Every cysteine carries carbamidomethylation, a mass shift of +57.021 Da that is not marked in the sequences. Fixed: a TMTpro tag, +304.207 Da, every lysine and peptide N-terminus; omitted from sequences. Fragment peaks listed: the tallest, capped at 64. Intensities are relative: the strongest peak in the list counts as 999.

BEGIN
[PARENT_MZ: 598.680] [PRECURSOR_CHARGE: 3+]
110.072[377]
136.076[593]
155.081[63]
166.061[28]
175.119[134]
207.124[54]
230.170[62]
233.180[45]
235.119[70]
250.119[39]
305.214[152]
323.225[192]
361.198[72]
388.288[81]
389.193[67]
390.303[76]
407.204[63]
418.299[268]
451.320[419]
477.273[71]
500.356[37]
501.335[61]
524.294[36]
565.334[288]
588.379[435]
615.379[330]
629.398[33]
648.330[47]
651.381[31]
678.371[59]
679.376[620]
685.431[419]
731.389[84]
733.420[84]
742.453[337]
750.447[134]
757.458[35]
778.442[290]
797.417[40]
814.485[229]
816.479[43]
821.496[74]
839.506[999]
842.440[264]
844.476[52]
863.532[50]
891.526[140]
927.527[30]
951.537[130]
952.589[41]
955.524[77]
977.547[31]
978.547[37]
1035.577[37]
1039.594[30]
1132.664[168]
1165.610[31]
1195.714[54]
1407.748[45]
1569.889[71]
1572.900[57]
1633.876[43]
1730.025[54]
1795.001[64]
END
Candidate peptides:
1. LM[+15.9949]NYLPGPHK - confident
Modified residues: oxidation on M2; Formula: C70[13C]14H134N16[15N]4O20S; Matched intensity: 71%; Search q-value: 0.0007; Protein match: Cytochrome P450 2J5-like (LOC103061770, A0A9F2R8E6); Residues: 572-581; Precursor neutral mass: 1793.018 Da
Annotation: [(110.07, "Imm-H"), (136.08, "Imm-Y"), (155.08, "int. PG"), (207.12, "int. PH-CO"), (235.12, "int. PH"), (305.21, "tag ion"), (389.19, "int. PGPH"), (390.30, "a1+"), (418.30, "b1+"), (451.32, "y1+"), (501.34, "b2-CH4SO+"), (565.33, "b2+"), (588.38, "y2+"), (615.38, "b3-CH4SO+"), (651.38, "a3+"), (679.38, "b3+"), (685.43, "y3+"), (742.45, "y4+"), (778.44, "b4-CH4SO+"), (839.51, "y5+"), (842.44, "b4+"), (891.53, "b5-CH4SO+"), (927.53, "a5+"), (952.59, "y6+"), (955.52, "b5+")]

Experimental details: Source organism: Python bivittatus. The digest was prepared with trypsin. Run on Q Exactive HF-X. Where isotope peaks gave a fragment's charge, it was converted to its singly charged m/z.